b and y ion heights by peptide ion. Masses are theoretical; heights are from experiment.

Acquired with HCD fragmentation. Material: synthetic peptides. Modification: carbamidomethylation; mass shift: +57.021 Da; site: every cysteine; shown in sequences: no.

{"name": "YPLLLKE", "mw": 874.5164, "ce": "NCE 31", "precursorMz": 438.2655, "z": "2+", "productMz": [148.060,261.123,276.155,356.734,374.207,389.239,487.292,502.324,600.376,615.408,712.460], "y": [260,190,569,999,90,380,90,450,20,490,390], "ann": ["y1","b2","y2","y6++","b3","y3","b4","y4","b5","y5","y6"]}

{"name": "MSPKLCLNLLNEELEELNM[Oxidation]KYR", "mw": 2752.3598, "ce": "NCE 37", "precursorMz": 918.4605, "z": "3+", "productMz": [175.119,219.080,316.133,338.182,420.723,444.228,466.277,472.738,485.245,529.280,549.766,557.312,613.313,670.829,717.342,727.356,830.426,944.469,969.482,1057.553,1098.525,1211.609,1340.651,1469.694,1583.737,1696.821], "y": [897,775,224,999,122,163,591,224,122,102,306,530,285,122,245,816,347,652,816,510,938,428,265,204,245,82], "ann": ["y1","b2","b3","y2","y6++","b4","y3","b8++","y7++","b9++","y8++","b5","y4","y10++","b6","y5","b7","b8","y7","b9","y8","y9","y10","y11","y12","y13"]}

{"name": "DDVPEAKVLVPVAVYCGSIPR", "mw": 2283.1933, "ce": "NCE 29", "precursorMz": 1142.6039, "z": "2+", "productMz": [272.172,330.130,556.225,627.262,755.357,829.477,852.403,854.425,864.995,951.472,967.509,978.043,1022.509,1027.577,1066.578,1085.090,1121.577,1218.630,1317.698,1430.782,1432.805,1529.851,1657.946], "y": [30,30,20,70,20,30,40,160,20,20,120,120,40,90,160,20,20,999,230,240,30,190,50], "ann": ["y2","b3","b5","b6","b7","y15++","y7","b8","y16++","y8","b9","y18++","y9","y19++","b10","y20++","y10","y11","y12","y13","b14","y14","y15"]}

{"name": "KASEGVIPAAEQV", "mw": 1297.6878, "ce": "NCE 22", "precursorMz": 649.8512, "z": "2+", "productMz": [246.145,375.187,391.724,416.214,427.243,446.225,462.761,517.262,527.282,572.304,591.312,614.314,685.388,727.398,782.441,853.478,924.515,1053.557,1181.616], "y": [260,70,10,20,30,40,110,10,220,210,260,729,999,100,20,110,180,220,20], "ann": ["y2","y3","b8++","b4","b9++","y4","b10++","y5","b11++","b6","b12++","y6","b7","y7","b8","b9","b10","b11","b12"]}

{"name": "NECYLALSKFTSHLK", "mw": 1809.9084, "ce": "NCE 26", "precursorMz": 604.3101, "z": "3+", "productMz": [147.113,244.093,404.123,430.753,474.269,530.811,566.330,585.336,622.872,704.403,732.404,784.419,848.940,947.531,1060.615,1131.652], "y": [30,200,50,10,30,60,120,40,150,380,70,999,100,50,10,10], "ann": ["y1","b2","b3","y7++","y8++","y9++","y10++","y5","y11++","y12++","y6","y13++","y14++","y8","y9","y10"]}

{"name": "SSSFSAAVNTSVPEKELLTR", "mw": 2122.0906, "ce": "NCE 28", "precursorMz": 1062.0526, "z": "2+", "productMz": [175.119,276.167,502.335,567.241,631.377,638.278,693.883,737.346,743.417,759.472,778.936,814.454,857.970,888.515,931.505,952.437,975.021,985.568,1084.636,1138.537,1171.668,1272.716,1386.759,1485.827,1556.864,1627.901], "y": [30,30,80,40,40,160,40,150,70,30,150,30,180,20,70,90,80,999,160,30,220,240,470,210,120,30], "ann": ["y1","y2","y4","b6","y5","b7","y12++","b8","y13++","y6","y14++","y15++","y16++","y7","y17++","b10","y18++","y8","y9","b12","y10","y11","y12","y13","y14","y15"]}

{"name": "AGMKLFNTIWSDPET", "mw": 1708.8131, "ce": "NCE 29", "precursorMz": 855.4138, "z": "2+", "productMz": [120.066,346.161,388.201,461.188,501.285,648.354,734.299,762.397,863.444,976.528,1162.608,1249.640,1364.667], "y": [30,999,30,130,130,120,100,30,80,260,110,40,240], "ann": ["y1","y3","b4","y4","b5","b6","y6","b7","b8","b9","b10","b11","b12"]}

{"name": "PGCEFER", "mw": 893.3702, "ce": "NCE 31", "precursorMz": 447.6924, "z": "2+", "productMz": [155.081,175.119,304.162,315.112,370.655,444.155,451.230,580.273,740.303,797.325], "y": [150,230,30,70,20,30,150,130,270,999], "ann": ["b2","y1","y2","b3","y5++","b4","y3","y4","y5","y6"]}

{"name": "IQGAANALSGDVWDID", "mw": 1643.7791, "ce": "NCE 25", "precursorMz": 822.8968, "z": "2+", "productMz": [242.150,247.129,370.208,548.235,626.326,739.410,826.442,998.490,1097.559,1283.638,1398.665], "y": [140,519,160,280,390,679,230,649,999,180,859], "ann": ["b2","y2","b4","y4","b7","b8","b9","b11","b12","b13","b14"]}